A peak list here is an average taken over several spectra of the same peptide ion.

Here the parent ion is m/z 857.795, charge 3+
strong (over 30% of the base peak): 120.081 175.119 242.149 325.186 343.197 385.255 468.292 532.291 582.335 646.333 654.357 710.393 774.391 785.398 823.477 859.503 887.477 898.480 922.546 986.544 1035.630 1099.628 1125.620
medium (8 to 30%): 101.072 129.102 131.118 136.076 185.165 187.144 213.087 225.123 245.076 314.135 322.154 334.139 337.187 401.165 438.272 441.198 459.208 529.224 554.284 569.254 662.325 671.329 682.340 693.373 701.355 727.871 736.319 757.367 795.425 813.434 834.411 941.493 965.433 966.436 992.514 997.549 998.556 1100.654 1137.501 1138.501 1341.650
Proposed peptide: IQTIDEIQSTETLIVLQNPIM[Oxidation]R (99%)
Formula: C111H191N29O38S
Explained intensity: 57%
Order not shown by the fragments: I1-Q2, I4-I7, S9-L13, P19-I20
Ions assigned:
mz,ion
175.119,y1
322.154,y2
532.291,y4
646.333,y5
774.391,y6
887.477,y7
986.544,y8
1099.628,y9
242.149,b2
343.197,b3
813.434,b7
941.493,b8
468.292,y4-CH4SO
582.335,y5-CH4SO
710.393,y6-CH4SO
757.367,y6-NH3
823.477,y7-CH4SO
922.546,y8-CH4SO
1035.630,y9-CH4SO
225.123,b2-NH3
325.186,b3-H2O
438.272,b4-H2O
554.284,b5-NH3
682.340,b6-H2O
795.425,b7-H2O
1341.650,b12-H2O
459.208,internal TIDE
101.072,immonium Q

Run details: The sample was taken from Escherichia coli. Fragmentation method: HCD.